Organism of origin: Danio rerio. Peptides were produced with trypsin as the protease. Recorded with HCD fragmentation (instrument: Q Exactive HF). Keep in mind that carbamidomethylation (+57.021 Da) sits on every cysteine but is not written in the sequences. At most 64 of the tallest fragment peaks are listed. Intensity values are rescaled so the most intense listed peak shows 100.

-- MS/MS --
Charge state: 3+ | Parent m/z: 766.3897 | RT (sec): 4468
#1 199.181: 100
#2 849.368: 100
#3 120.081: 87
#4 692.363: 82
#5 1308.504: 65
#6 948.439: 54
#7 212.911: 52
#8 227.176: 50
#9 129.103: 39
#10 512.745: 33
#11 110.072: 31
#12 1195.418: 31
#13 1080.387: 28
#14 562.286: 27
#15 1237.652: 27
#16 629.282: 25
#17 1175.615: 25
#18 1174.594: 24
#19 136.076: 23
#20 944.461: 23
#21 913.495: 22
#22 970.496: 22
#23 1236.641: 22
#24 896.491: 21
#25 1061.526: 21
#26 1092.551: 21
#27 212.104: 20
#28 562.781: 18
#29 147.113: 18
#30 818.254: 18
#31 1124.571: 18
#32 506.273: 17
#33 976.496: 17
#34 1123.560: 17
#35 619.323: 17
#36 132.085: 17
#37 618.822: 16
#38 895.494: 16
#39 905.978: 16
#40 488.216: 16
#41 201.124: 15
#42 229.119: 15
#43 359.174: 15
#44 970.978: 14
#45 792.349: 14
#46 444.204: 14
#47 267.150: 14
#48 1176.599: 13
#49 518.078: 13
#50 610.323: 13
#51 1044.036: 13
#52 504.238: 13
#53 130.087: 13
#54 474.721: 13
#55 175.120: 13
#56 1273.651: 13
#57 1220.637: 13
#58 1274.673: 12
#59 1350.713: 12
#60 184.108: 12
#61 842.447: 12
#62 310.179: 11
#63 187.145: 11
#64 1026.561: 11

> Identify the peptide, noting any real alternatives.
NPFELTNHAVLLVGYGQCHK
Probability correct: 0.99

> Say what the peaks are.
  147.113 y_1 +K
  444.204 y_3 +CH
  629.282 y_5 +GQ
  792.349 y_6 +Y
  849.368 y_7 +G
  948.439 y_8 +V
  474.721 y_8++
  1061.526 y_9 +L
  1174.594 y_10 +L
  1273.651 y_11 +V
  212.104 b_2 +NP
  359.174 b_3 +F
  488.216 b_4 +E
  512.745 b_9++
  1123.560 b_10 +V
  562.286 b_10++
  1236.641 b_11 +L
  618.822 b_11++
  129.103 y_1-H2O
  130.087 y_1-NH3
  267.150 y_2-NH3
  504.238 b_9-NH3++
  184.108 a_2
  199.181 internal-LL-CO
  227.176 internal-LL
  110.072 immonium H
  120.081 immonium F
  136.076 immonium Y
  619.323 b_11++ isotope
  1124.571 b_10 isotope
  1237.652 b_11 isotope

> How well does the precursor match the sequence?
That is an error of +2.2 ppm, since the calculated m/z is 766.3880.

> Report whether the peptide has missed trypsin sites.
None present.